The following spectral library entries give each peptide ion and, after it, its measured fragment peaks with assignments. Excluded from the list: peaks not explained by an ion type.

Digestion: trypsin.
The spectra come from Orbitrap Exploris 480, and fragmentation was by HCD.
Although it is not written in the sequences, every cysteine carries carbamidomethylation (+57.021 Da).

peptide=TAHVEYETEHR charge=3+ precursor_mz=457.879
110.071 930 imm. H
112.087 93 imm. R-NH3
136.075 999 imm. Y
145.097 326 a2
156.592 95 y2²⁺
173.092 128 b2
175.119 768 y1
201.123 176 VE-CO internal
209.105 97 AH internal
209.140 170 HV-CO internal
229.117 102 VE internal
237.135 166 HV internal
271.638 99 y4²⁺
310.150 296 b3
312.178 501 y2
348.166 99 HVE-H2O internal
366.179 122 HVE internal
400.518 91 y9³⁺
441.218 340 y3
538.261 316 b5
542.267 528 y4
653.301 123 y5-H2O
671.309 171 y5
701.327 139 b6
834.370 124 y6
963.419 148 y7
Est. probability: 0.99

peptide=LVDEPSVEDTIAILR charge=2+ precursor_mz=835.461
175.118 341 y1
185.163 596 a2
213.158 358 b2
288.201 135 y2
328.184 329 b3
457.224 95 b4
472.324 106 y4
607.338 203 y11²⁺
686.448 122 y6
801.483 146 y7
930.520 325 y8
1116.616 235 y10
1213.671 999 y11
1342.720 103 y12
1457.738 335 y13
Est. probability: 0.90